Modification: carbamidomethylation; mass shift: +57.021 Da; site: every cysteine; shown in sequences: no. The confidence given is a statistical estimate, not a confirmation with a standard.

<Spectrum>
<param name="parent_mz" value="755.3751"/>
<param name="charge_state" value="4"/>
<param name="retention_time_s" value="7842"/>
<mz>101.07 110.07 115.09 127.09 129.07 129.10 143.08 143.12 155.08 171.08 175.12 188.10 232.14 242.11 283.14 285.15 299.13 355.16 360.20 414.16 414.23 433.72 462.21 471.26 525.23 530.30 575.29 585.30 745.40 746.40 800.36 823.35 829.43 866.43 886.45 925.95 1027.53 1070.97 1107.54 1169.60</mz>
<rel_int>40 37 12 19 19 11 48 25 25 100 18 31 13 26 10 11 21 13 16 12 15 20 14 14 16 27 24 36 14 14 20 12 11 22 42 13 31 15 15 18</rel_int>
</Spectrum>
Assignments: 175.12 = y1, 232.14 = y2, 360.20 = y3, 530.30 = y5, 829.43 = y8, 886.45 = y9, 1169.60 = y12, 585.30 = y12++, 575.29 = b6, 745.40 = b8, 1027.53 = b11, 143.12 = a2, 283.14 = internal PGQ, 285.15 = internal GLGG, 299.13 = internal GQP(ox), 355.16 = internal PP(ox)GS, 462.21 = internal P(ox)GPHG, 525.23 = internal P(ox)GPP(ox)GS, 101.07 = Imm-Q, 110.07 = Imm-H
Peptide call: GLP(ox)GPHGLPGQP(ox)GPP(ox)GSP(ox)GQP(ox)GLGGNQGLQGR (confidence 0.25)

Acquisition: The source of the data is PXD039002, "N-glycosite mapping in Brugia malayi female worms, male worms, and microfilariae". The biological source of the sample is Brugia malayi. Sample conditions: material: whole worms; time: adult male; treatment: PNGase F deglycosylation in 18O water; extract: total tryptic peptides (no enrichment). Peptides were generated by digestion with trypsin. The peptides were measured on Q Exactive.